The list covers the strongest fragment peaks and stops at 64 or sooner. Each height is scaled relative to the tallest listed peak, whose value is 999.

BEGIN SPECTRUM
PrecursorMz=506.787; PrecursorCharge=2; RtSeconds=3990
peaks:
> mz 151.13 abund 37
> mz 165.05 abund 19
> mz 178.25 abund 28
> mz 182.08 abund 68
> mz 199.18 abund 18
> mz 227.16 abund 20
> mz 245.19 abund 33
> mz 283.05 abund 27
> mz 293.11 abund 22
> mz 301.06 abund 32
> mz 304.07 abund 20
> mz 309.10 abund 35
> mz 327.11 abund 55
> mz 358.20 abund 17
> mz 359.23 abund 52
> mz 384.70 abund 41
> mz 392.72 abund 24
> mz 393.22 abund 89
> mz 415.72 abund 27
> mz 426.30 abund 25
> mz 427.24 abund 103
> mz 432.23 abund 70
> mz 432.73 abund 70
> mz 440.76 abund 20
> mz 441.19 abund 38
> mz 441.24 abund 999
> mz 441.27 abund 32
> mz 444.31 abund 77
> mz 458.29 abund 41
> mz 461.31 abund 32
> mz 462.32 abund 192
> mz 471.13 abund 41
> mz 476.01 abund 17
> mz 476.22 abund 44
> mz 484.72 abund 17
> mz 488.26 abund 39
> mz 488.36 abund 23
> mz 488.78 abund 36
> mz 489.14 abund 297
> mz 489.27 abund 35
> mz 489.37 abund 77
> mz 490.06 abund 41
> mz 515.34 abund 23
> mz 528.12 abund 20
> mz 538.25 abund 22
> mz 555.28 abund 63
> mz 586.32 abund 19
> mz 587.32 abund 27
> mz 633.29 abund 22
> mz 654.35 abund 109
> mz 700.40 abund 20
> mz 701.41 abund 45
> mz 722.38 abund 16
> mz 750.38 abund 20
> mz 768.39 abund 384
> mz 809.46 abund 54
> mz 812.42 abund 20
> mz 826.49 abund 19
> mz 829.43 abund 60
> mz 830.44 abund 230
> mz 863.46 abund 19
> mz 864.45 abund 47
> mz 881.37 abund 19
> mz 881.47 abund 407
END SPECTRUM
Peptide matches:
1. QPTEVVNIL | secure
Modifications: none | Monoisotopic mass: 1011.5601 Da | Intensity explained: 26% | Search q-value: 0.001 | Species: Homo sapiens | Observed mass: 1011.559 Da | Residues whose order the peaks leave open: Q1-V5
Ion assignments: 245.19 -> y2; 359.23 -> y3; 441.27 -> y4-NH3; 458.29 -> y4; 538.25 -> b5-NH3; 555.28 -> b5; 654.35 -> b6; 750.38 -> b7-H2O; 768.39 -> b7; 863.46 -> b8-H2O; 864.45 -> b8-NH3; 881.47 -> b8

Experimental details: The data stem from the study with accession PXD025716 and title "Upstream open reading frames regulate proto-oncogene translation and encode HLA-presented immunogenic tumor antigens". The analysed material came from Homo sapiens. Sample conditions: material: CD34-enriched hematopoietic progenitor cells from mobilized blood; clinical group: benign (no hematological malignancy); extract: HLA class I peptides (W6/32 immunoaffinity); method: nano-LC-MS/MS, Orbitrap Fusion Lumos, CID, positive. The peptides went into the measurement without being digested by a protease. Fragmentation | CID.